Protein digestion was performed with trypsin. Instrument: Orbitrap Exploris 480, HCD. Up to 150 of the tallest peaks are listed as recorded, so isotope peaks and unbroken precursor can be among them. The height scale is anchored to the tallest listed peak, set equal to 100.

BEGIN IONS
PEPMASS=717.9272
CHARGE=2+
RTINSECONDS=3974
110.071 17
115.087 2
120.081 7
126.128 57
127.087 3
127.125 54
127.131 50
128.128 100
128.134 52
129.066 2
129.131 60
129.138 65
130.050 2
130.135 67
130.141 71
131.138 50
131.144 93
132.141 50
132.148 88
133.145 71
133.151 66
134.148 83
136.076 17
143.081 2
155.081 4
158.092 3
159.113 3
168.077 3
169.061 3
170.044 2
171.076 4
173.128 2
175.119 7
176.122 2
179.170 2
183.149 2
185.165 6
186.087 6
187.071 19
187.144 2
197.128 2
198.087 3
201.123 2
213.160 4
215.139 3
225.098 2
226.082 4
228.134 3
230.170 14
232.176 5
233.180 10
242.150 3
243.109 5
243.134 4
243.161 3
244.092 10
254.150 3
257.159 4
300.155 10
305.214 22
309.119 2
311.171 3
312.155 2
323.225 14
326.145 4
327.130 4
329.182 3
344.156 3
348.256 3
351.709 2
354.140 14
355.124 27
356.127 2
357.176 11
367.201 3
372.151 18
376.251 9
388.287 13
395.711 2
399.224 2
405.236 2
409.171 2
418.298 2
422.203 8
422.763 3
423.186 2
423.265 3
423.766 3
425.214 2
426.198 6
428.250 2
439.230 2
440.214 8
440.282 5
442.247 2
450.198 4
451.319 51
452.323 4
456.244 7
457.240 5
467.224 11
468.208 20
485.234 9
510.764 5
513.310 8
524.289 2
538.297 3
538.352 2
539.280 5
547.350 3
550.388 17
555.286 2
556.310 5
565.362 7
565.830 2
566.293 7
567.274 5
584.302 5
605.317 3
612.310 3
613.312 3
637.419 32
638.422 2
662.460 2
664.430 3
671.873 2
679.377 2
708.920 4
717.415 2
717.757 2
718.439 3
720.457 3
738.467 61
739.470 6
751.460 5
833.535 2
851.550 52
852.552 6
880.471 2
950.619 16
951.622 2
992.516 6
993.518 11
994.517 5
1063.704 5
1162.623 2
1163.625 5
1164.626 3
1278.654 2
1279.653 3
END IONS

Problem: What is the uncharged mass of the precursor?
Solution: It is 1433.840 Da, since (m/z − 1.00728) × 2 gives that value.

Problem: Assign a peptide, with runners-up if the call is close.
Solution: QGGELVITSVK(+304.21)
Reliability: almost certain

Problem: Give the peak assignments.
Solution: 128.13: tag reporter | 131.14: tag reporter | 132.15: tag reporter | 134.15: tag reporter | 130.14: tag reporter | 133.15: tag reporter | 130.14: tag reporter | 133.15: tag reporter | 129.14: tag reporter | 738.47: y4 | 129.13: tag reporter | 126.13: tag reporter | 127.13: tag reporter | 128.13: tag reporter | 851.55: y5 | 451.32: y1 | 127.13: tag reporter | 132.14: tag reporter | 131.14: tag reporter | 637.42: y3 | 355.12: b4-NH3 | 305.21: intact tag | 468.21: b5-NH3 | 187.07: internal GE | 372.15: b4 | 550.39: y2 | 950.62: y6 | 354.14: b4-H2O | 357.18: internal GGEL | 467.22: b5-H2O | 300.16: internal GEL | 244.09: internal GGE | 485.23: b5 | 566.29: b6-H2O | 186.09: b2 | 852.55: y5 13C | 739.47: y4 13C | 185.17: internal LV-CO | 584.30: b6 | 567.27: b6-NH3 | 556.31: a6 | 457.24: a5 | 1063.70: y7 | 243.11: b3 | 243.13: internal EL | 226.08: b3-NH3 | 213.16: internal LV | 452.32: y1 13C | 708.92: parent-H2O++ | 720.46: y4-H2O | 169.06: b2-NH3 | 215.14: internal IT | 168.08: b2-H2O | 158.09: a2 | 344.16: a4 | 638.42: y3 13C | 679.38: b7-H2O | 356.13: b4-NH3 13C | 399.22: internal GELV | 197.13: internal IT-H2O | 951.62: y6 13C | 225.10: b3-H2O | 187.14: internal IT-CO | 833.54: y5-H2O

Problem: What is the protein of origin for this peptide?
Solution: Secreted frizzled-related protein 2 (SFRP2, Q96HF1), residues 264 to 274.

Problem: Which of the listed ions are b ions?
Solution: b2, b3, b4, b5 and b6.

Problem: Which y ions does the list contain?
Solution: y1, y2, y3, y4, y5, y6 and y7.

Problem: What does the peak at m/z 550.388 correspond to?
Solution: The ion y2 accounts for m/z 550.388: the last 2 residues (VK), charge 1+.